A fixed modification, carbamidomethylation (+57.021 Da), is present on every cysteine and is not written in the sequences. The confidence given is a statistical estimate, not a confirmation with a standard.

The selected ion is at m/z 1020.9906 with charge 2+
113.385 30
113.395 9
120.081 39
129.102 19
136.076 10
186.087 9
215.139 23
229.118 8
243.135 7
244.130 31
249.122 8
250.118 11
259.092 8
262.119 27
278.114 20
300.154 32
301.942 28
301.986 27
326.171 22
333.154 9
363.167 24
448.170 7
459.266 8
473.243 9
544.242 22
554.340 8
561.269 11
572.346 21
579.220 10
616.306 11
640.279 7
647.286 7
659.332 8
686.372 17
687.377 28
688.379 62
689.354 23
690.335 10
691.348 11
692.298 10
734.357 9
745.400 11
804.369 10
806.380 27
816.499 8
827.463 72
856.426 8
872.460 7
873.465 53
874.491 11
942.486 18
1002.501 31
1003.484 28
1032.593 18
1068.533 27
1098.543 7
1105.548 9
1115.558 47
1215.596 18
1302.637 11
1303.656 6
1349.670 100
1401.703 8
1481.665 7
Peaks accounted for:
827.463 y7
942.486 y8 +D
1105.548 y9 +Y
1349.670 y11 +PF
229.118 b2 +LD
300.154 b3 +A
561.269 b5 +FN
692.298 b6 +M
129.102 y1-H2O
544.242 b5-NH3
333.154 int(AFN)
120.081 imm. F
136.076 imm. Y
Match: LDAFNMPFYDPNVQELK, probability 0.90
Monoisotopic mass: 2039.9663 Da; Explained intensity: 29%; Neutral mass: 2039.967 Da; Order not shown by the fragments: L1-D2, F4-N5, P7-F8, P11-K17

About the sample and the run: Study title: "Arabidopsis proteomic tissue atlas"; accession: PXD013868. The sample under study is from Arabidopsis thaliana. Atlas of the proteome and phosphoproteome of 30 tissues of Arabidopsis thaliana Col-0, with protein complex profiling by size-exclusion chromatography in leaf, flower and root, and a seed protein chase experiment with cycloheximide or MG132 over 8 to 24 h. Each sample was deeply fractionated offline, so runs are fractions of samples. Sample conditions: strain: Columbia-0; genotype: wild type. The enzyme used for digestion was trypsin. MS2 spectra: HCD, acquired on Q Exactive HF.